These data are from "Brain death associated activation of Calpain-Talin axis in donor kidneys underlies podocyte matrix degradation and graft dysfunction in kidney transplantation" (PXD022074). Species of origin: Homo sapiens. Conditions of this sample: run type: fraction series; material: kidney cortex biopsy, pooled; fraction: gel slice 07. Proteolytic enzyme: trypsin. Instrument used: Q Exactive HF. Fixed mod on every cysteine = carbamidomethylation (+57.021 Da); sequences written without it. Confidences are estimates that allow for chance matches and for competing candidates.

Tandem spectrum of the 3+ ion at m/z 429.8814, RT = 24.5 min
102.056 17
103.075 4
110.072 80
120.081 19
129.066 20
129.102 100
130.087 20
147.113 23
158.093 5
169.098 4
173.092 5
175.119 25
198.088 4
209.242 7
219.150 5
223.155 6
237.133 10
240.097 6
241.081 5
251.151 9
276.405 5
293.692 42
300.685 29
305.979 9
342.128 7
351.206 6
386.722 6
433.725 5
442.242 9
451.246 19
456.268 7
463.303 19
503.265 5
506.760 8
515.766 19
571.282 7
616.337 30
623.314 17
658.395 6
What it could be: {"EQEEADIAARR": "99%"}
Calculated monoisotopic mass: 1286.6215 Da | Error: +0.7 ppm | Matched intensity: 29% | Bonds covered: 6 of 10 | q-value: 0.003 | Protein: Sorbin and SH3 domain-containing protein 1 (SORBS1, Q9BX66) | Protein positions: 750-760 | Measured neutral mass: 1286.622 Da
Fragment annotation: 175.119 is y1+ +R; 293.692 is y5++; 351.206 is y6++ +D; 386.722 is y7++ +A; 451.246 is y8++ +E; 515.766 is y9++ +E; 158.093 is y1-NH3+; 456.268 is y4-NH3+; 442.242 is y8-H2O++; 506.760 is y9-H2O++; 571.282 is y10-NH3++; 240.097 is b2-H2O+; 241.081 is b2-NH3+; 102.056 is a1+